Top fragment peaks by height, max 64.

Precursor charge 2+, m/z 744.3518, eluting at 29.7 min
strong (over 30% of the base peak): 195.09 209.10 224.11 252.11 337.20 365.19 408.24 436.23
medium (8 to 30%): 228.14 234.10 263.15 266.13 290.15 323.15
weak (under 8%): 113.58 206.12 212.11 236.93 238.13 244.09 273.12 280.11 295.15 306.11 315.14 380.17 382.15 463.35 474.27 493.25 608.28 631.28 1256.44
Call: IGGHAGDYGGEALDR
Reliability: 99%
Also possible: none
Calculated monoisotopic mass: 1486.6801 Da; Precursor error: +6.0 ppm; Matched intensity: 66%; Backbone bonds with an ion: 7 of 14; Residues whose order the peaks leave open: I1-G3, Y8-E11, A12-L13, D14-R15
Peaks accounted for: 290.15 (y2), 474.27 (y4), 228.14 (b3), 365.19 (b4), 436.23 (b5), 493.25 (b6), 608.28 (b7), 273.12 (y2-NH3), 337.20 (a4), 408.24 (a5), 252.11 (internal GGH), 266.13 (internal GHA), 323.15 (internal GGHA)

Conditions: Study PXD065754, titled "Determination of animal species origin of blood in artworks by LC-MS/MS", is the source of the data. Conditions of this sample: extract: tryptic peptide digest. The proteins had been digested by trypsin. Acquisition instrument: timsTOF HT.